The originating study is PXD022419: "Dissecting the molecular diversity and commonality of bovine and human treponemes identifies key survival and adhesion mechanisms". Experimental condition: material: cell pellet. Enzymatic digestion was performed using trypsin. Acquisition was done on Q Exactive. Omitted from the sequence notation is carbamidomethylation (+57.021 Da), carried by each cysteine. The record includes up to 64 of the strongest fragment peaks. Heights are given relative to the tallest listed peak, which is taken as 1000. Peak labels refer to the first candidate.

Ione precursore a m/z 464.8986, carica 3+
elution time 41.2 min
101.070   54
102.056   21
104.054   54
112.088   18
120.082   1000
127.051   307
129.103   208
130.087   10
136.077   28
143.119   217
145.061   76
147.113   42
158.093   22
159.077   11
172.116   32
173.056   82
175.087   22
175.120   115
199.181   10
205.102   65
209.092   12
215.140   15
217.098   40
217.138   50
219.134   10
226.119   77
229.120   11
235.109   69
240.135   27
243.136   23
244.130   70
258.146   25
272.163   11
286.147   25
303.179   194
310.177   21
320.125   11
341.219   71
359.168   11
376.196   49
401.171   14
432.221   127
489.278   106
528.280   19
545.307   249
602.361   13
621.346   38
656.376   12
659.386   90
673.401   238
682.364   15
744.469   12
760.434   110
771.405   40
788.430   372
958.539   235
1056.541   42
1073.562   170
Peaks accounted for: 101.070 Imm-Q; 102.056 Imm-E; 112.088 Imm-R-NH3; 120.082 Imm-F; 145.061 a2; 158.093 y1-NH3; 173.056 b2; 175.120 y1; 215.140 int(LE-CO); 229.120 int(ID); 243.136 int(LE); 244.130 int(DK); 303.179 y2; 320.125 b3; 401.171 int(DGID); 432.221 y3; 528.280 y4-NH3; 545.307 y4; 656.376 y5-NH3; 673.401 y5; 771.405 y6-NH3; 788.430 y6; 958.539 y8; 1056.541 y9-NH3; 1073.562 y9
Proposed peptide: GDFDGIDKLEQR
Confidence in the match: 0.99
Modifications: none
Chemical formula: C59H93N17O22
Theoretical neutral mass: 1391.6681 Da
Mass error: +4.2 ppm
Cleavages seen: 9 of 11
Observed mass: 1391.674 Da
Residues the ladder does not order: G1-D2, G5-I6
Another precursor seems to contribute: GITGILSNR [z=2] - 272.163 b3; 376.196 y3; 489.278 y4; 602.361 y5; 659.386 y6; 760.434 y7